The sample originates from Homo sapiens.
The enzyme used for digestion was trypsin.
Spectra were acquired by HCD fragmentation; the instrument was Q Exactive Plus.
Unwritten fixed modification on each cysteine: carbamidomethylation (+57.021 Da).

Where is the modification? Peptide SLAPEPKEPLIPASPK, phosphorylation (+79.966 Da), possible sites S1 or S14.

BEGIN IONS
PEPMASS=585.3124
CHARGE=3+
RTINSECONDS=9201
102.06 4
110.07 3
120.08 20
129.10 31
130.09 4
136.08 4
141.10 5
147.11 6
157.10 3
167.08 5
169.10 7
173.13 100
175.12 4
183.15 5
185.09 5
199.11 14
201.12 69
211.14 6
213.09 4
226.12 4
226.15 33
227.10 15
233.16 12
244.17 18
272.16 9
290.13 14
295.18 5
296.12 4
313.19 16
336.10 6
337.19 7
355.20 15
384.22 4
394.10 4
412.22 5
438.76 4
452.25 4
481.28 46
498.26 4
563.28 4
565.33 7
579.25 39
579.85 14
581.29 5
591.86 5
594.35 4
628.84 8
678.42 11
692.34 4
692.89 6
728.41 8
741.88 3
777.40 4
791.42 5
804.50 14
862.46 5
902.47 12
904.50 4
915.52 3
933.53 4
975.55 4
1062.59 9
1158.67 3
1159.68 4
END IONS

The modification must be on S14, not on S1, to fit b2 at 201.12, y5++ at 290.13 and y5 at 579.25. The modified residue is S14: SLAPEPKEPLIPAS[+79.9663]PK.

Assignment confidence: very high, 99%
Assigned peaks: 147.11 (y1), 244.17 (y2), 579.25 (y5), 290.13 (y5++), 692.34 (y6), 902.47 (y8), 628.84 (y11++), 741.88 (y13++), 777.40 (y14++), 201.12 (b2), 272.16 (b3), 498.26 (b5), 1062.59 (b10), 129.10 (y1-H2O), 130.09 (y1-NH3), 226.15 (y2-H2O), 313.19 (y3-H3PO4), 157.10 (y3-H3PO4++), 384.22 (y4-H3PO4), 481.28 (y5-H3PO4), 594.35 (y6-H3PO4), 804.50 (y8-H3PO4), 579.85 (y11-H3PO4++), 692.89 (y13-H3PO4++), 728.41 (y14-H3PO4++), 173.13 (a2), 141.10 (int. AP-CO), 169.10 (int. AP), 183.15 (int. PL-CO), 199.11 (int. PE-CO), 211.14 (int. PL), 227.10 (int. PE), 336.10 (int. PAS[+79.9663]), 337.19 (int. EPK-H2O), 355.20 (int. EPK), 452.25 (int. PEPK), 565.33 (int. PKEPL), 581.29 (int. PEPKE), 102.06 (imm. E)